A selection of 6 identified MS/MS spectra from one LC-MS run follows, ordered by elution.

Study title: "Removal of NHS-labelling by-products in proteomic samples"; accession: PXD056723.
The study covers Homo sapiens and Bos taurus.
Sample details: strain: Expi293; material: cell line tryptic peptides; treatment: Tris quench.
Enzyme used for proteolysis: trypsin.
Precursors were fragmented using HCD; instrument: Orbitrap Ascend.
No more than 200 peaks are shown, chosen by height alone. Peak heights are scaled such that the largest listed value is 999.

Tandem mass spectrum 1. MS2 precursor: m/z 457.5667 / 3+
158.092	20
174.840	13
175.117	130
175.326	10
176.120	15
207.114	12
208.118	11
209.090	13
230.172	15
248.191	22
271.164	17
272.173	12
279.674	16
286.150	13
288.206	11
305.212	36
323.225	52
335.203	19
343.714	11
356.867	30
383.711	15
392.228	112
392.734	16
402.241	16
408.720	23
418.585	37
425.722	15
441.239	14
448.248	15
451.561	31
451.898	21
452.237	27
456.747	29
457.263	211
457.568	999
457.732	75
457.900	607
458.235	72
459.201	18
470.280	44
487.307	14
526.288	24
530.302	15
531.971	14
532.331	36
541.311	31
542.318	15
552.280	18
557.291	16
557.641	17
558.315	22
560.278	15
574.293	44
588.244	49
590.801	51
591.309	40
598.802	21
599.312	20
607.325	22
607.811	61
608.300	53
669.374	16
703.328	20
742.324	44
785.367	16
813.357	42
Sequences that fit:
* (ac)-MEREPGAAGVRR [0.99]
Fragment ions: {"175.117": "y1", "487.307": "y4", "279.674": "y5++", "392.228": "y8++", "599.312": "y11++", "459.201": "b3", "588.244": "b4", "742.324": "b6", "813.357": "b7", "598.802": "b11++", "158.092": "y1-NH3", "470.280": "y4-NH3", "541.311": "y5-NH3", "271.164": "y5-NH3++", "669.374": "y7-NH3", "383.711": "y8-NH3++", "448.248": "y9-NH3++", "526.288": "y10-NH3++", "590.801": "y11-NH3++", "451.561": "precursor-H2O+++", "457.568": "precursor+++", "286.150": "int. ER", "176.120": "y1 isotope", "451.898": "precursor-H2O+++ isotope", "457.900": "precursor+++ isotope", "458.235": "precursor+++ 2nd isotope", "542.318": "y5-NH3 isotope"}

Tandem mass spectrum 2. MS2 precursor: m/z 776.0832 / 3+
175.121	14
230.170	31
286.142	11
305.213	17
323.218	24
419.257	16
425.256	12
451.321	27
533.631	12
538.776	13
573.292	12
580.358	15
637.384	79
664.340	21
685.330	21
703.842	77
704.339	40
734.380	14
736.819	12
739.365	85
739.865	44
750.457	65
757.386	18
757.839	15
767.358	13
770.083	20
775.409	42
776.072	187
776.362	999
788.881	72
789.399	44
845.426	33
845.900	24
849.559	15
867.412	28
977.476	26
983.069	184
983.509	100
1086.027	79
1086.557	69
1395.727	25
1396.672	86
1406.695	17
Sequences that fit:
* (tmtpro)-ARETGGAEGTGDAVLGEK(tmtpro) [0.90]
Fragment ions: {"451.321": "y1", "580.358": "y2", "637.384": "y3", "750.457": "y4", "538.776": "b8++", "1406.695": "b12", "703.842": "b12++", "739.365": "b13++", "788.881": "b14++", "845.426": "b15++", "770.083": "precursor-H2O+++", "305.213": "intact tag", "704.339": "b12++ isotope", "739.865": "b13++ isotope"}

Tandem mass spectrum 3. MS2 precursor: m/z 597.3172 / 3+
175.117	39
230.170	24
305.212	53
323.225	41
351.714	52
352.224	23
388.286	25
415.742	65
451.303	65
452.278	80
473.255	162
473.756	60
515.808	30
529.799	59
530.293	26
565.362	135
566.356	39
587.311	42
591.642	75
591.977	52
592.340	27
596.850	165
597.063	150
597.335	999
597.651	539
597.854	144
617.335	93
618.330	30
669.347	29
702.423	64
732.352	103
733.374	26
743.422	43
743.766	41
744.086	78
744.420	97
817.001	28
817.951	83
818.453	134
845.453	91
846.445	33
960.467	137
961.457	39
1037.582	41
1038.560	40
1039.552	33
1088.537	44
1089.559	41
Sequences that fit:
* (tmtpro)-FLHQDIDSGQGIR [0.99]
Fragment ions: {"175.117": "y1", "530.293": "y5", "617.335": "y6", "732.352": "y7", "845.453": "y8", "960.467": "y9", "1088.537": "y10", "452.278": "b1", "565.362": "b2", "702.423": "b3", "351.714": "b3++", "415.742": "b4++", "473.255": "b5++", "529.799": "b6++", "587.311": "b7++", "591.642": "precursor-NH3+++", "305.212": "intact tag", "473.756": "b5++ isotope", "591.977": "precursor-NH3+++ isotope"}

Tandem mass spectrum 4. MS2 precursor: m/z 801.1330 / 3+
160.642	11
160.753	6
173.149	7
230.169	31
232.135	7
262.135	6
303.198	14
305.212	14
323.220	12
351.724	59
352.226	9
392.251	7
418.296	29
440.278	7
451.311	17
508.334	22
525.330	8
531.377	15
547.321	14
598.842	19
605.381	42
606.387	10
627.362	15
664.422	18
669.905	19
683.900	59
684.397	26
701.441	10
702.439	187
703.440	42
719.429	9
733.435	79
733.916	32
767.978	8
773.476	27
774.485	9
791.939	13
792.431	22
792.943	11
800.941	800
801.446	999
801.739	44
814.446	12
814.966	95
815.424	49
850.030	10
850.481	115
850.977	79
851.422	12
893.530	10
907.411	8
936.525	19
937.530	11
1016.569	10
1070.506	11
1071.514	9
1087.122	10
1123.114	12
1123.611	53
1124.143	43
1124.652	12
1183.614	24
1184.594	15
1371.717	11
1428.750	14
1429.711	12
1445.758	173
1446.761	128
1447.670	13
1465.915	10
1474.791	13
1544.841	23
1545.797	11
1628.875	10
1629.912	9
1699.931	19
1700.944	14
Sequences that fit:
* (tmtpro)-SGK(tmtpro)WEGLVYAPPGK(tmtpro) [0.99]
Fragment ions: {"451.311": "y1", "508.334": "y2", "605.381": "y3", "303.198": "y3++", "702.439": "y4", "351.724": "y4++", "773.476": "y5", "936.525": "y6", "392.251": "b1", "598.842": "b5++", "627.362": "b6++", "683.900": "b7++", "733.435": "b8++", "814.966": "b9++", "1699.931": "b10", "850.481": "b10++", "525.330": "b4-H2O++", "305.212": "intact tag", "352.226": "y4++ isotope", "606.387": "y3 isotope", "684.397": "b7++ isotope", "703.440": "y4 isotope", "774.485": "y5 isotope", "850.977": "b10++ isotope", "937.530": "y6 isotope", "1700.944": "b10 isotope"}

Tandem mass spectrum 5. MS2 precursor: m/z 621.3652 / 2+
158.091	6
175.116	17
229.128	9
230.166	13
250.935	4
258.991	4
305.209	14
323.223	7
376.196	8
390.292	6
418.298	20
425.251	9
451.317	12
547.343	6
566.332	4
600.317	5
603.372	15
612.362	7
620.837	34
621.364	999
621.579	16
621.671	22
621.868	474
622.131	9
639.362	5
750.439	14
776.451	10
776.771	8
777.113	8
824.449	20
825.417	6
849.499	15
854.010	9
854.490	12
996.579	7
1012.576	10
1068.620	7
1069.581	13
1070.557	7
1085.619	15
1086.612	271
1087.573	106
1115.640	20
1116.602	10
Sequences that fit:
* (tmtpro)-IGQFVFAR [0.99]
Fragment ions: {"175.116": "y1", "639.362": "y5", "824.449": "y7", "418.298": "b1", "603.372": "b3", "750.439": "b4", "849.499": "b5", "996.579": "b6", "158.091": "y1-NH3", "229.128": "y2-NH3", "376.196": "y3-NH3", "612.362": "precursor-H2O++", "621.364": "precursor++", "621.868": "precursor++ isotope"}

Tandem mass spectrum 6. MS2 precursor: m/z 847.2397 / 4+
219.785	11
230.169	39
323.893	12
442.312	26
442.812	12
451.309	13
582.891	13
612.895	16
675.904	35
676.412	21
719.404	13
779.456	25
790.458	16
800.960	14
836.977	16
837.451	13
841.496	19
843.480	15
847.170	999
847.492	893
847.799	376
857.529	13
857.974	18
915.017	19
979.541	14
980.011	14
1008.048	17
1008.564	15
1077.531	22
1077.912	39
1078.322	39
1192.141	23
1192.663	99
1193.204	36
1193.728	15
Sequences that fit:
* (tmtpro)-K(tmtpro)LGGSLADSYLDEGFLLDK(tmtpro)K(tmtpro) [0.90]
Fragment ions: {"442.312": "y2++", "836.977": "y9++", "582.891": "b6++", "675.904": "b8++", "800.960": "b10++", "915.017": "b12++", "979.541": "b13++", "1008.048": "b14++", "442.812": "y2++ isotope"}